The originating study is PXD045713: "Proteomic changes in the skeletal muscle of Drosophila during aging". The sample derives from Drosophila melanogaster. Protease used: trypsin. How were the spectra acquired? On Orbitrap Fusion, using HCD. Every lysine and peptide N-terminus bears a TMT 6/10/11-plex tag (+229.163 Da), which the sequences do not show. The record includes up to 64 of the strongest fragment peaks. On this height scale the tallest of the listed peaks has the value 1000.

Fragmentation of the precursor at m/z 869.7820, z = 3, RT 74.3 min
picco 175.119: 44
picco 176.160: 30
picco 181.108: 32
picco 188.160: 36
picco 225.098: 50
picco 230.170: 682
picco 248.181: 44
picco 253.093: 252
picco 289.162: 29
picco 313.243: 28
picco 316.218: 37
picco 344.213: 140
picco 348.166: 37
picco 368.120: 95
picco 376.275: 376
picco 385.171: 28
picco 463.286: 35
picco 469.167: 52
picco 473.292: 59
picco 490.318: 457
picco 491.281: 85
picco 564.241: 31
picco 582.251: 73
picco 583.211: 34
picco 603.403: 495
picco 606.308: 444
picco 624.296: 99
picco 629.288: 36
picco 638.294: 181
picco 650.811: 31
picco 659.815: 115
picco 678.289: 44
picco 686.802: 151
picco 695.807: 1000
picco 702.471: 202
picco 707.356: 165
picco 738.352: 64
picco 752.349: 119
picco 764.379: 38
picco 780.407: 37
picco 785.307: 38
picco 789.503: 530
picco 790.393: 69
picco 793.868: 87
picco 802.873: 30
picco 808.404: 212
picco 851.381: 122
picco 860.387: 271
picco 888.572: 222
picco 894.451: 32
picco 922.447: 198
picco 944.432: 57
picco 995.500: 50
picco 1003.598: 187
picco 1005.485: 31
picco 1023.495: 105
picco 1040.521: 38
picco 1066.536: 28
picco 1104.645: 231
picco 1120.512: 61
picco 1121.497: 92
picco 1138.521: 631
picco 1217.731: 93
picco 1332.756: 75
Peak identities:
m/z 376.275: y1 +K
m/z 490.318: y2 +N
m/z 603.403: y3 +L
m/z 702.471: y4 +V
m/z 789.503: y5 +S
m/z 888.572: y6 +V
m/z 1003.598: y7 +D
m/z 1104.645: y8 +T
m/z 1217.731: y9 +L
m/z 1332.756: y10 +D
m/z 344.213: b1 +N
m/z 491.281: b2 +F
m/z 606.308: b3 +D
m/z 707.356: b4 +T
m/z 808.404: b5 +T
m/z 922.447: b6 +N
m/z 1023.495: b7 +T
m/z 1138.521: b8 +D
m/z 638.294: b9^2 +H
m/z 695.807: b10^2 +D
m/z 752.349: b11^2 +L
m/z 802.873: b12^2 +T
m/z 860.387: b13^2 +D
m/z 473.292: y2-NH3
m/z 790.393: b5-H2O
m/z 1005.485: b7-H2O
m/z 1120.512: b8-H2O
m/z 1121.497: b8-NH3
m/z 629.288: b9-H2O^2
m/z 686.802: b10-H2O^2
m/z 793.868: b12-H2O^2
m/z 851.381: b13-H2O^2
m/z 944.432: b15-H2O^2
m/z 316.218: a1
m/z 463.286: a2
m/z 780.407: a5
m/z 894.451: a6
m/z 995.500: a7
m/z 225.098: internal-DH-CO
m/z 253.093: internal-DH
m/z 368.120: internal-DHD
m/z 469.167: internal-TDHD
m/z 230.170: cleaved tag
ID: NFDTTNTDHDLTDVSVLNK
Certainty: 99%
Protein match: Ankyrin (Ank, Q24241) | Protein positions: 880-898 | Species: Drosophila melanogaster | Measured neutral mass: 2606.324 Da | Residues the ladder does not order: none